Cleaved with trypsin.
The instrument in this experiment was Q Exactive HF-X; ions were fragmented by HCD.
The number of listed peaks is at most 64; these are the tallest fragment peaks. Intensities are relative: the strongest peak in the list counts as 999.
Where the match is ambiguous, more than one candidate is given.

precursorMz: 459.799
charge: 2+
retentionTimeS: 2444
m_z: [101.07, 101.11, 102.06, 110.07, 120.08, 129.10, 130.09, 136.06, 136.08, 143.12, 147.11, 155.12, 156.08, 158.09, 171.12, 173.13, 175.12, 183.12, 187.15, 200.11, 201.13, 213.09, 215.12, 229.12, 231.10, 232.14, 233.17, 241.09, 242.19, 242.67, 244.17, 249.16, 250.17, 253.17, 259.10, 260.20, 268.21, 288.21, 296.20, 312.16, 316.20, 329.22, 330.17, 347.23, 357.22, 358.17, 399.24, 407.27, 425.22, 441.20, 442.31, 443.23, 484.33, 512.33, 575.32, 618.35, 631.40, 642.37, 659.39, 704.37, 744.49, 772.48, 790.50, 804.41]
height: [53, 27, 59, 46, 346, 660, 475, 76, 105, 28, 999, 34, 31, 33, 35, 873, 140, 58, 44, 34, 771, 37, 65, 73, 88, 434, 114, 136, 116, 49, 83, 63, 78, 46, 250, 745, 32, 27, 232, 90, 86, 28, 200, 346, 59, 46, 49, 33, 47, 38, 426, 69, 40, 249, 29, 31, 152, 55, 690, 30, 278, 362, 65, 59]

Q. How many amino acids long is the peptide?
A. A total of 7 residues.

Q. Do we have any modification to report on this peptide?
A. No reportable modification.

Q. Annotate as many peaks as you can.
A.
147.11 y1
260.20 y2
407.27 y3
399.24 b3
512.33 b4
659.39 b5
772.48 b6
129.10 y1-H2O
130.09 y1-NH3
242.19 y2-H2O
253.17 b2-NH3
642.37 b5-NH3
484.33 a4
631.40 a5
744.49 a6
101.11 immonium K
102.06 immonium E
120.08 immonium F

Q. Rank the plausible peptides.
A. LREIFLK - probable

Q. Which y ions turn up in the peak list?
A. y1, y2 and y3.